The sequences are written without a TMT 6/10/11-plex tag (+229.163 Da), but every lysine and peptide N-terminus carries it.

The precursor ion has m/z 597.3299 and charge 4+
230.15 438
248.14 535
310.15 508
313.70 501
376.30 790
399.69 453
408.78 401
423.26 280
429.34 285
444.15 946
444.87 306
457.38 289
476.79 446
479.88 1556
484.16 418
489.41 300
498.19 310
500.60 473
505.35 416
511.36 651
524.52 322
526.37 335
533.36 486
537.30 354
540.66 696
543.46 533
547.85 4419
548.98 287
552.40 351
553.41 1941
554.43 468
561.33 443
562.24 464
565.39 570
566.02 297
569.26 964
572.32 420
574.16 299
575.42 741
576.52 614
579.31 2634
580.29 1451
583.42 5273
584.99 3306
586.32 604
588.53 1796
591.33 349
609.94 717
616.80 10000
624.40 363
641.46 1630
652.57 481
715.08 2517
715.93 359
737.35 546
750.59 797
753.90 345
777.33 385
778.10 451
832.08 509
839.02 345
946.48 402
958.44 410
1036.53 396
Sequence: EAIESGAAFLFM[+15.9949]TFHLK [99%]
Mods: oxidation on M12 | Theoretical neutral mass: 2385.2808 Da | Bonds covered: 6 of 16 | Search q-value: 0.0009 | Source protein: Activating signal cointegrator 1 complex subunit 3 (ASCC3, Q8N3C0) | Protein's organism: Homo sapiens
Interpreted peaks:
230.15 438 = unknown
248.14 535 = unknown
310.15 508 = unknown
313.70 501 = unknown
376.30 790 = y1
399.69 453 = unknown
408.78 401 = unknown
423.26 280 = unknown
429.34 285 = unknown
444.15 946 = b7++
444.87 306 = unknown
457.38 289 = unknown
476.79 446 = unknown
479.88 1556 = b8++
484.16 418 = unknown
489.41 300 = y2
498.19 310 = unknown
500.60 473 = unknown
505.35 416 = unknown
511.36 651 = unknown
524.52 322 = unknown
526.37 335 = unknown
533.36 486 = unknown
537.30 354 = unknown
540.66 696 = unknown
543.46 533 = unknown
547.85 4419 = unknown
548.98 287 = unknown
552.40 351 = unknown
553.41 1941 = b9++
554.43 468 = unknown
561.33 443 = unknown
562.24 464 = unknown
565.39 570 = unknown
566.02 297 = unknown
569.26 964 = unknown
572.32 420 = unknown
574.16 299 = unknown
575.42 741 = unknown
576.52 614 = unknown
579.31 2634 = unknown
580.29 1451 = unknown
583.42 5273 = unknown
584.99 3306 = y7++
586.32 604 = unknown
588.53 1796 = unknown
591.33 349 = unknown
609.94 717 = unknown
616.80 10000 = unknown
624.40 363 = unknown
641.46 1630 = y8++
652.57 481 = unknown
715.08 2517 = y9++
715.93 359 = unknown
737.35 546 = unknown
750.59 797 = y10++
753.90 345 = unknown
777.33 385 = unknown
778.10 451 = unknown
832.08 509 = unknown
839.02 345 = unknown
946.48 402 = unknown
958.44 410 = b8
1036.53 396 = unknown

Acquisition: Sample from Homo sapiens. The study examines which biological processes MYDGF regulates in lung cells, following its identification as a candidate regulator in EGFR wild-type lung adenocarcinoma. Cells from a normal lung fibroblast line, an EGFR wild-type and an EGFR-mutant adenocarcinoma line were treated with control or MYDGF siRNA and compared by TMT 6-plex proteomics. All six runs are strong cation exchange fractions of one pooled TMT mix. The protease used was trypsin. Acquisition: CID on Orbitrap Fusion Lumos. Fragment masses are of low resolution, good to about 0.5 m/z.